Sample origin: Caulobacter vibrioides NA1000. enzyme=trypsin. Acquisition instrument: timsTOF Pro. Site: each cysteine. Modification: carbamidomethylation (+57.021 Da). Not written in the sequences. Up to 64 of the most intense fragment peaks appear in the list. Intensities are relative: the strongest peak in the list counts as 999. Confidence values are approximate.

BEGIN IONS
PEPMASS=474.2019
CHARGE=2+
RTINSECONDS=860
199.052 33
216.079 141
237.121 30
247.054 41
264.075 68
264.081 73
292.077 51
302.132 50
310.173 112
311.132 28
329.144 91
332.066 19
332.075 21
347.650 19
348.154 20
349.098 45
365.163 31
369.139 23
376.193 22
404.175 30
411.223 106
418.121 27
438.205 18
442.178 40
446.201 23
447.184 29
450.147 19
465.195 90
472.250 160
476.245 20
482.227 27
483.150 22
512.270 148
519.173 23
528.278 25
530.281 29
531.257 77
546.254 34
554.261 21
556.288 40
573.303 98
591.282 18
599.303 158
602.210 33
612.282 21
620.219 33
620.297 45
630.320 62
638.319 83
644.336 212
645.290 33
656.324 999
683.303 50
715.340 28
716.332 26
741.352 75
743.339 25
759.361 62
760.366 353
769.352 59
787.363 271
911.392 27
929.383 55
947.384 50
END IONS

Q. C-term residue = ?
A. Lysine, symbol K.

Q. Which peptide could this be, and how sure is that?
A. CMGSTTYK - very strong, 99%

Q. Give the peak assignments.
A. 264.081 is a2 | 292.077 is b2 | 310.173 is y2 | 349.098 is b3 | 411.223 is y3 | 418.121 is b4-H2O | 465.195 is parent-H2O^2 | 512.270 is y4 | 519.173 is b5-H2O | 599.303 is y5 | 620.219 is b6-H2O | 638.319 is y6-H2O | 656.324 is y6 | 769.352 is y7-H2O | 787.363 is y7
Likely also present: SVDATPAER (2+, m/z 473.23): 302.132 is b3 | 472.250 is y4 | 644.336 is y6 | 759.361 is y7